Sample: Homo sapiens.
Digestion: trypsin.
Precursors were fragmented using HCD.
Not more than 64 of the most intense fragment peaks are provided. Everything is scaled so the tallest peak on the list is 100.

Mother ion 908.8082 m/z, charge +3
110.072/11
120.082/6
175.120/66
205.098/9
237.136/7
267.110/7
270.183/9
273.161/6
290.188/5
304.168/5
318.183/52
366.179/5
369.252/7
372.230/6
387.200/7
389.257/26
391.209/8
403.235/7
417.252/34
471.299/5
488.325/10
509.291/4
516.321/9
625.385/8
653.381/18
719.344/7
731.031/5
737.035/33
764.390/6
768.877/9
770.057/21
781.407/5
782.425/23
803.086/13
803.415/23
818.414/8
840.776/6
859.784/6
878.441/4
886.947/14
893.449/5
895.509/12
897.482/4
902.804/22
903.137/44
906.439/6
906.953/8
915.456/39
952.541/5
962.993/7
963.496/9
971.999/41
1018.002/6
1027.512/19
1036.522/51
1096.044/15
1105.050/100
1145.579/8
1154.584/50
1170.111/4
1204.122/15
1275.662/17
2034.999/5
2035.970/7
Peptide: FGIVVHELGHVVGFWHEHTRPDR
Confidence: 99%
Could also be: none in contention
Formula: C126H182N38O31
Calculated mass: 2723.3833 Da
Mass error: +7.1 ppm
Source protein: Bone morphogenetic protein 1 (BMP1, P13497)
Position in protein: 208-230
Precursor neutral mass: 2723.403 Da
Order taken from the database: G13-E17, H18-R20, P21-D22
Peak assignments:
H immonium	110.072
F immonium	120.082
y1+	175.120
b2+	205.098
int(VH)	237.136
int(HE)	267.110
int(GIV)	270.183
a3+	290.188
int(VGF)	304.168
b3+	318.183
int(VHE)	366.179
int(GIVV)	369.252
y3+	387.200
a4+	389.257
y6++	391.209
int(VVGF)	403.235
b4+	417.252
a5+	488.325
b5+	516.321
a6+	625.385
b6+	653.381
y11++	719.344
y6-NH3+	764.390
y12++	768.877
y6+	781.407
b7+	782.425
y20+++	803.086
y20+++ isotope	803.415
y13++	818.414
y21+++	840.776
y22+++	859.784
y14++	886.947
b8+	895.509
prec-H2O+++	902.804
prec-NH3+++	903.137
y15++	915.456
y16-H2O++	962.993
b17-H2O++	963.496
y16++	971.999
y17-H2O++	1027.512
y17++	1036.522
y18-H2O++	1096.044
y18++	1105.050
y19-H2O++	1145.579
y19++	1154.584
y20++	1204.122
b22++	1275.662